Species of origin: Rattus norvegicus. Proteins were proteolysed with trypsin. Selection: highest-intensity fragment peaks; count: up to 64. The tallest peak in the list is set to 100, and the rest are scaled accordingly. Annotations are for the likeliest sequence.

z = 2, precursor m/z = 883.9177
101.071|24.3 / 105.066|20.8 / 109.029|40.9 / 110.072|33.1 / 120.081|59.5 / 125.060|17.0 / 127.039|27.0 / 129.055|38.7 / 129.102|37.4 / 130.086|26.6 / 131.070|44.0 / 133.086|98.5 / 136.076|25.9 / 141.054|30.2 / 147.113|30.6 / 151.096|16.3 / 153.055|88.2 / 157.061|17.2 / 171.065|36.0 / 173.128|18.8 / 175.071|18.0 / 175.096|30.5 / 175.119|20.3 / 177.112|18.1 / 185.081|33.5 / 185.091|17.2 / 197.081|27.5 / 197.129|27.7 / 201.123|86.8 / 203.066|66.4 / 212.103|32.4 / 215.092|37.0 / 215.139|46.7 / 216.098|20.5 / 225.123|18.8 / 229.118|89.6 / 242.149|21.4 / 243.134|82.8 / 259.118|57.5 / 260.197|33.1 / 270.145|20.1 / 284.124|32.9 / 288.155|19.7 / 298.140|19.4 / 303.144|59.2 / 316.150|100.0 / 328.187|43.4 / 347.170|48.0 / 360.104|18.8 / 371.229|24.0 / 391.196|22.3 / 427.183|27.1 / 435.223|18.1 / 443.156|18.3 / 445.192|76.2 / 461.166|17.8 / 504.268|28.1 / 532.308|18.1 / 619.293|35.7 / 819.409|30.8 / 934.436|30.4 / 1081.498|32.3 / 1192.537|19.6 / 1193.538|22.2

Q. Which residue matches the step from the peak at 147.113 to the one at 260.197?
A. Delta = 113.084; match: leucine or isoleucine (L/I) (residue mass 113.084).

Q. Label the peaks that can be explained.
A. b_3 = 316.15; b_4 = 445.19; b_2 = 203.07; imm F = 120.08; y_1-H2O = 129.10; y_5 = 619.29; y_2 = 260.20; y_9 = 1081.50; y_7 = 819.41; y_1 = 147.11; y_8 = 934.44; y_4 = 504.27; b_4-H2O = 427.18; y_1-NH3 = 130.09; imm Q = 101.07; y_3-H2O = 371.23; y_10-NH3 M+1 = 1193.54; a_3 = 288.16; y_10-NH3 = 1192.54; b_3-H2O = 298.14; internal-DDE = 360.10; a_2 = 175.07

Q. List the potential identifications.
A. {"SDLEIQFDSLDDELK": 0.99}